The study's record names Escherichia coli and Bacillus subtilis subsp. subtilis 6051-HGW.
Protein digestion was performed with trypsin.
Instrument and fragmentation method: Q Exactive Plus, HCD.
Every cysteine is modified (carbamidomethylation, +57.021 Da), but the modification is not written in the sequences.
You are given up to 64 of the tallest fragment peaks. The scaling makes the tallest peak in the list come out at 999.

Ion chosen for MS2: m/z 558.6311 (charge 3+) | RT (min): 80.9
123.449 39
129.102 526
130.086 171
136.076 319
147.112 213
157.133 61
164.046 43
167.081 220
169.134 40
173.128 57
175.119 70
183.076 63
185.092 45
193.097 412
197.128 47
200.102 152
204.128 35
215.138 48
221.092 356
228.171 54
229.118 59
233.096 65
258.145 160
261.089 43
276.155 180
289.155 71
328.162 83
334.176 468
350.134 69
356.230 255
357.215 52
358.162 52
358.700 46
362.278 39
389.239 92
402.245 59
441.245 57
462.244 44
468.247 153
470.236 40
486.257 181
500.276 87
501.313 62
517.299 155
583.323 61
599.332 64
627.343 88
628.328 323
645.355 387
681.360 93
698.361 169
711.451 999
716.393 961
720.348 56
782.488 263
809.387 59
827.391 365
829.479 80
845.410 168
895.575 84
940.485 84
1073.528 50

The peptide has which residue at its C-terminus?
Residue: lysine (K).

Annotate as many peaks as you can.
716.39 y6
129.10 y1-18
645.36 y5
827.39 b7-18
628.33 y5-17
147.11 y1
486.26 int KLDE
276.16 y2
130.09 y1-17
698.36 b6-18
845.41 b7
258.15 y2-18
517.30 y4
200.10 int AQ
389.24 y3
627.34 y5-18
500.28 y4-17
940.49 b8-18
328.16 int AQQ
829.48 y7
233.10 a2
583.32 b5-18
229.12 int LD
441.25 int IAQQ
228.17 int VK
357.22 int KLD
358.16 int LDE
358.70 y6^2
261.09 b2
470.24 b4-18

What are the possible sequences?
EMVKLDEIAQQIEK
Estimated confidence: confident, 99%

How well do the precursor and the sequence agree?
Against the calculated m/z of 558.6308, the error is +0.5 ppm.

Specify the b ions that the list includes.
b2 and b7.

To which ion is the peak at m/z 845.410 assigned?
You are looking at b7 at m/z 845.410, which corresponds to the first 7 residues (EMVKLDE), charge 1+.

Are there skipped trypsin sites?
1, after K4.